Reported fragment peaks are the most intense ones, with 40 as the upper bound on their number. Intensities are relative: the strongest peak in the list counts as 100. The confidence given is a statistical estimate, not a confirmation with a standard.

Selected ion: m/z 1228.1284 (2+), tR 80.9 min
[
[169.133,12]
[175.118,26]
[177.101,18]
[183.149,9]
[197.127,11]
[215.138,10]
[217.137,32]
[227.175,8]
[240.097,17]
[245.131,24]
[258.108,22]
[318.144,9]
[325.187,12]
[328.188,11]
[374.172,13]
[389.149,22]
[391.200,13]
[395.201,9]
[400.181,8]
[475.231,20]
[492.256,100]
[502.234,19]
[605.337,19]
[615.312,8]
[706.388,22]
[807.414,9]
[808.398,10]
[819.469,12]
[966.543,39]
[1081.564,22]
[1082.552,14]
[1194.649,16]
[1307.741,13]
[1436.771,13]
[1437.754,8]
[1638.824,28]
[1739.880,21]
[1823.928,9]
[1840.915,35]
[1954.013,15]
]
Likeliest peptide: LMEQITTSDELIDFLTLPGYR (99%)
Elemental formula: C110H175N25O36S
Theoretical neutral mass: 2454.2352 Da
Precursor error: +2.9 ppm
Share of listed intensity explained: 83%
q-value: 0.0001
Precursor neutral mass: 2454.242 Da
Peak assignments: 175.12 -> y1, 395.20 -> y3, 492.26 -> y4, 605.34 -> y5, 706.39 -> y6, 819.47 -> y7, 966.54 -> y8, 1081.56 -> y9, 1194.65 -> y10, 1307.74 -> y11, 1436.77 -> y12, 1638.82 -> y14, 1739.88 -> y15, 1840.92 -> y16, 1954.01 -> y17, 245.13 -> b2, 374.17 -> b3, 502.23 -> b4, 615.31 -> b5, 475.23 -> y4-NH3, 1823.93 -> y16-NH3, 217.14 -> a2, 197.13 -> IT-H2O internal, 215.14 -> IT internal, 227.18 -> LI internal, 240.10 -> EQ-H2O internal, 258.11 -> EQ internal, 318.14 -> PGY internal, 389.15 -> MEQ internal

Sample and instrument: In terms of species, the sample is from Escherichia coli. Digest: trypsin. Mass spectrometer: Q Exactive. Fragmentation method: HCD.